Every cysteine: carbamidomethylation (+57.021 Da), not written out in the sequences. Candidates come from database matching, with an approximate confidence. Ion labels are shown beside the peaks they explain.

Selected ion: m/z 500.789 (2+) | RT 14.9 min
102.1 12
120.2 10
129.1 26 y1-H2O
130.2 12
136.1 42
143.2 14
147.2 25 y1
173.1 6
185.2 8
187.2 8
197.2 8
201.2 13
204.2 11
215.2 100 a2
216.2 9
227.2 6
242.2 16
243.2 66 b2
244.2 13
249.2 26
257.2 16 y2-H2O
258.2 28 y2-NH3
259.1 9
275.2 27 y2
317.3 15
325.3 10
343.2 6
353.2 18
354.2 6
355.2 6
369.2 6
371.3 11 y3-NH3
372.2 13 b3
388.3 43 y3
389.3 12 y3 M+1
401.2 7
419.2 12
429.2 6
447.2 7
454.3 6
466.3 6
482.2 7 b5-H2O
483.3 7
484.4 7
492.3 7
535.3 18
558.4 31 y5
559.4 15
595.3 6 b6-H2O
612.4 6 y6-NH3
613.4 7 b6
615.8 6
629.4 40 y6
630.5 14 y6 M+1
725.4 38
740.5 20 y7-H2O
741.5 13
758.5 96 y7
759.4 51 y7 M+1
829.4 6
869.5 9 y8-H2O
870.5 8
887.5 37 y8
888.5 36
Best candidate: LEEAGILQK [near certain]
Modified residues: none
Monoisotopic mass: 999.5601 Da
Explained intensity: 58%
Measured neutral mass: 999.563 Da
Order taken from the database: G5-I6

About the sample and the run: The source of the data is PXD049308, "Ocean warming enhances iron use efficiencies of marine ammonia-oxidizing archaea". The sample was sourced from Nitrosopumilus maritimus SCM1. Recorded for this sample: strain: SCM1; material: whole cells; medium: trace metal clean medium with 1 mM ammonia. The proteins were cleaved with trypsin. The spectra were recorded on Orbitrap Fusion. Fragment masses are of low resolution, good to about 0.5 m/z.